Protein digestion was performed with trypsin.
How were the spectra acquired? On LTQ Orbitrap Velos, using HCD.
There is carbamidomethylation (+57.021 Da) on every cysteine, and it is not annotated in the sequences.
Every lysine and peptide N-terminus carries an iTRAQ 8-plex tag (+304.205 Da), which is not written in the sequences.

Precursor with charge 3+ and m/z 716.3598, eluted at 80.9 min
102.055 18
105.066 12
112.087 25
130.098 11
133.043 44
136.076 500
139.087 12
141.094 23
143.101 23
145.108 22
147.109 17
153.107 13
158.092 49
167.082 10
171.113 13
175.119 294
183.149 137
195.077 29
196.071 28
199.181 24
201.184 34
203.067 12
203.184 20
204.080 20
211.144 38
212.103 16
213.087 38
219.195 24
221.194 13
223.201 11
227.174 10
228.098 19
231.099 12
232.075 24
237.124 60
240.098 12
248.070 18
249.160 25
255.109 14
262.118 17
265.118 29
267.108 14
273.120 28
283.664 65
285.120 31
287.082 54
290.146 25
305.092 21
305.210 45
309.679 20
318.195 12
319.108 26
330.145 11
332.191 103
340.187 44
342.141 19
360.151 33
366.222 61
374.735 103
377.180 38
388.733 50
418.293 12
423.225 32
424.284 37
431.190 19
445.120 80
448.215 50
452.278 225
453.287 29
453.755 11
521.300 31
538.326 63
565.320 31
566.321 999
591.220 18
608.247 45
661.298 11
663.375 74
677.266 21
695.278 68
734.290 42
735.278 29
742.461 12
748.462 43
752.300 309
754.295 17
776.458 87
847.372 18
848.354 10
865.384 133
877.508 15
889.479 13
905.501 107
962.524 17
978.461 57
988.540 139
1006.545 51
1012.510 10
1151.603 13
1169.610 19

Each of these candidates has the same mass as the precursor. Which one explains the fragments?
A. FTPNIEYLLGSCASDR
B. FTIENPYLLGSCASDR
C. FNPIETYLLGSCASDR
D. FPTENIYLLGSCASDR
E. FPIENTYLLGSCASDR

C, i.e. FNPIETYLLGSCASDR. How many b and y ions does each candidate match? 13 for A, 12 for B, 16 for C, 12 for D and 13 for E.

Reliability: 0.99
Fragment matches: 102.055 [immonium E] | 112.087 [immonium R-17] | 133.043 [immonium C(cam)] | 136.076 [immonium Y] | 158.092 [y(1)-17] | 171.113 [int LG] | 175.119 [y(1)] | 183.149 [int PI-28] | 199.181 [int LL-28] | 203.067 [int SD] | 204.080 [int CA-28] | 211.144 [int PI] | 212.103 [int NP] | 213.087 [int ET-18] | 227.174 [int LL] | 231.099 [int ET] | 232.075 [int CA] | 237.124 [int TY-28] | 248.070 [int SC] | 265.118 [int TY] | 273.120 [y(2)-17] | 287.082 [int GSC-18] | 290.146 [y(2)] | 305.092 [int GSC] | 305.210 [cleaved tag] | 319.108 [int SCA] | 340.187 [int PIE] | 360.151 [y(3)-17] | 377.180 [y(3)] | 424.284 [a(1)] | 431.190 [y(4)-17] | 448.215 [y(4)] | 452.278 [b(1)] | 453.287 [b(1) iso1] | 538.326 [a(2)] | 566.321 [b(2)] | 591.220 [y(5)-17] | 608.247 [y(5)] | 663.375 [b(3)] | 677.266 [y(6)-18] | 695.278 [y(6)] | 734.290 [y(7)-18] | 735.278 [y(7)-17] | 748.462 [a(4)] | 752.300 [y(7)] | 776.458 [b(4)] | 847.372 [y(8)-18] | 848.354 [y(8)-17] | 865.384 [y(8)] | 877.508 [a(5)] | 905.501 [b(5)] | 978.461 [y(9)] | 988.540 [b(6)-18] | 1006.545 [b(6)] | 1151.603 [b(7)-18] | 1169.610 [b(7)]